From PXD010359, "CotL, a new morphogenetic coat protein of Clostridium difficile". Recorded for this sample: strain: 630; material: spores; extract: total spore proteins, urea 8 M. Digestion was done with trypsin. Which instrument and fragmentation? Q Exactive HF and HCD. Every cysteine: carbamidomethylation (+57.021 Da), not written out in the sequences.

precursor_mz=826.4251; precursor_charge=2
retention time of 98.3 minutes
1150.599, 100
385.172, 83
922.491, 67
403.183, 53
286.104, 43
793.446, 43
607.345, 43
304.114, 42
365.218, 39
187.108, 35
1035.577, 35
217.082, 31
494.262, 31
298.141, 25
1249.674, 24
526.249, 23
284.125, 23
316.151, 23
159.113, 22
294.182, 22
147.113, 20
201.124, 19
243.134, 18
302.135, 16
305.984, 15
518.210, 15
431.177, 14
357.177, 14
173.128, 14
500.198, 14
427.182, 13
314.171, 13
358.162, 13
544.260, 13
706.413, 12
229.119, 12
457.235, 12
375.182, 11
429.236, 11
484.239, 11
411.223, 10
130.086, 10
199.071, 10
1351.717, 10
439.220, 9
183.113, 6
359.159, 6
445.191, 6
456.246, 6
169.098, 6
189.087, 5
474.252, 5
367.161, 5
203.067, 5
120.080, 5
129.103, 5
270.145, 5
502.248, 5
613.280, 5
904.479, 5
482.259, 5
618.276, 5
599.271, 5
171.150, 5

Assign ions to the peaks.
120.080	Imm-F
129.103	y1-H2O
130.086	y1-NH3
147.113	y1
159.113	a2
169.098	b2-H2O
173.128	int. TV-CO
183.113	int. TV-H2O
187.108	b2
189.087	int. DT-CO
199.071	int. DT-H2O
201.124	int. TV
203.067	int. SD
217.082	int. DT
229.119	int. DI
243.134	int. IE
284.125	b3-H2O
286.104	int. SDT-H2O
294.182	y2
298.141	int. DTV-H2O
302.135	b3
304.114	int. SDT
314.171	int. LEA
316.151	int. DTV
358.162	int. DIE
365.218	y3
385.172	b4-H2O
403.183	b4
429.236	int. TVDI
431.177	int. DTVD
445.191	int. DIES
484.239	b5-H2O
494.262	y4
502.248	b5
599.271	b6-H2O
607.345	y5
706.413	y6
793.446	y7
904.479	y8-H2O
922.491	y8
1035.577	y9
1150.599	y10
1249.674	y11

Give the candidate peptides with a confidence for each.
VSDTVDIESVLEAFK (99%)

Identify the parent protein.
Ferredoxin/flavodoxin oxidoreductase,gamma subunit (CD630_01180, Q18CK6), residues 140 to 154.